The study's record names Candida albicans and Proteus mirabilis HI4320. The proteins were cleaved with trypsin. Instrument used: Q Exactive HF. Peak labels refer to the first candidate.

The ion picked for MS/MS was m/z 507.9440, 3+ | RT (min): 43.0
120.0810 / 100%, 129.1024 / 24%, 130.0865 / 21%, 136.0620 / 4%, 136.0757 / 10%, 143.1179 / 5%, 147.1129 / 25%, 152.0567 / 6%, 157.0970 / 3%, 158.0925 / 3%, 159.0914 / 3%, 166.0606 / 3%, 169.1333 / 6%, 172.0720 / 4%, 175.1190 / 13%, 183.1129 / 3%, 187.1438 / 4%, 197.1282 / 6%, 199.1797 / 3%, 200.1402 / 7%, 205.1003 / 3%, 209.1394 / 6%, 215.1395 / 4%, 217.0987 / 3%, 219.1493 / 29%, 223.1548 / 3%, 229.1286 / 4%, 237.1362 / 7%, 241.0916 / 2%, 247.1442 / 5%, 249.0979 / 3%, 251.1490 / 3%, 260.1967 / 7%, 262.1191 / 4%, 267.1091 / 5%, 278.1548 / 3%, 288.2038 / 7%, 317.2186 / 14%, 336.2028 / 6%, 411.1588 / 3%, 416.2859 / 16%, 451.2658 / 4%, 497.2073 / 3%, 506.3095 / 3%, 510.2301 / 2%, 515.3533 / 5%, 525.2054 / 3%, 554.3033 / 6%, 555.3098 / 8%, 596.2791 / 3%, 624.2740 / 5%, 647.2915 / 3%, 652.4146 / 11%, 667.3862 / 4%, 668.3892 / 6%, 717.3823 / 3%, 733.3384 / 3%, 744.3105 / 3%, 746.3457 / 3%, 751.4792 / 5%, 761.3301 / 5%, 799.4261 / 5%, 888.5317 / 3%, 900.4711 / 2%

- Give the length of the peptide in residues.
  It has 14 residues.

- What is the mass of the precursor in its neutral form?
  The value is 1520.810 Da, the product of (m/z − 1.00728) and 3.

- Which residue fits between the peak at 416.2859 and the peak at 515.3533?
  The gap comes to 99.0674. The residue that fits is valine (V), residue mass 99.0684.

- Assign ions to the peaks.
  y1 147.1129; y2 260.1967; y3 317.2186; y4 416.2859; y5 515.3533; y6 652.4146; y7 751.4792; b2 247.1442; y1-H2O 129.1024; y1-NH3 130.0865; a2 219.1493; internal-VG 157.0970; internal-NG 172.0720; internal-HV-CO 209.1394; internal-HV 237.1362; internal-EH-H2O 249.0979; internal-FN 262.1191; internal-EH 267.1091; internal-VHV 336.2028; internal-GSEH 411.1588; imm F 120.0810

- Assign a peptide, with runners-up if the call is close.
  VFNGSEHVHVVGLK, 0.99

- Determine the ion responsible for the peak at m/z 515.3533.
  The ion observed at m/z 515.3533 is y5. It represents the last 5 residues (VVGLK), charge 1+.

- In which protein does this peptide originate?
  Chromosome partition protein (mukB, B4ET39, Proteus mirabilis), residues 1453 to 1466.

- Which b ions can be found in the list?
  b2.